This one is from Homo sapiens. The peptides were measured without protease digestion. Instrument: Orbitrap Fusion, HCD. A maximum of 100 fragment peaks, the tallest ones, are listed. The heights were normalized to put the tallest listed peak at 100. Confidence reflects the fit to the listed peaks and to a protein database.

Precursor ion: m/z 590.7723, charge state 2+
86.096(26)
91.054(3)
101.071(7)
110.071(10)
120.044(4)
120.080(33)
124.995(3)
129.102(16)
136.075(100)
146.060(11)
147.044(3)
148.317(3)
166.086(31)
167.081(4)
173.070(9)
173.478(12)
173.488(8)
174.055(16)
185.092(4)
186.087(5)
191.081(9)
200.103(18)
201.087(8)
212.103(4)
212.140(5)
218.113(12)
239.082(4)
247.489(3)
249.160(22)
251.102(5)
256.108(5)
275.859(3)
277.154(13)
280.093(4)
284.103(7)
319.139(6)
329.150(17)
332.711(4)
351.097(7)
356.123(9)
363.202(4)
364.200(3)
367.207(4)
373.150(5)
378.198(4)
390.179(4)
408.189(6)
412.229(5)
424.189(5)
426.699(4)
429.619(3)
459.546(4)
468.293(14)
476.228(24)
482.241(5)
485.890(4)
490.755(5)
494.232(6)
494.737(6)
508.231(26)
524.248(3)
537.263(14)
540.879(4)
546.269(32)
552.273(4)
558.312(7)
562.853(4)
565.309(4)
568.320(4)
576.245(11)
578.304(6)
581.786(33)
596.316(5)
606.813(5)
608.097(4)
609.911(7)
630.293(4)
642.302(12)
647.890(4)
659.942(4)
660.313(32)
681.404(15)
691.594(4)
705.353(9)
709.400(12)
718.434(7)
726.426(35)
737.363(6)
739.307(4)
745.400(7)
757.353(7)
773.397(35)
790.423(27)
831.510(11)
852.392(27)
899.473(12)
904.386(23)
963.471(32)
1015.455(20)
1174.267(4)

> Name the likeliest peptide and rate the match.
YLM(ox)KNADYF
Assignment confidence: firm
Other possibilities: n/a

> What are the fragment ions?
imm. L/I: 86.096
imm. F: 120.080
imm. Y: 136.075
y1: 166.086
a2: 249.160
b2: 277.154
y2: 329.150
M(ox)KN internal: 390.179
b3: 424.189
b7²⁺: 426.699
b8²⁺: 508.231
b6: 737.363
y6: 757.353
b7: 852.392
y7: 904.386
b8: 1015.455

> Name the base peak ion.
The peak at m/z 136.075 is assigned to imm. Y, which represents the immonium ion of tyrosine.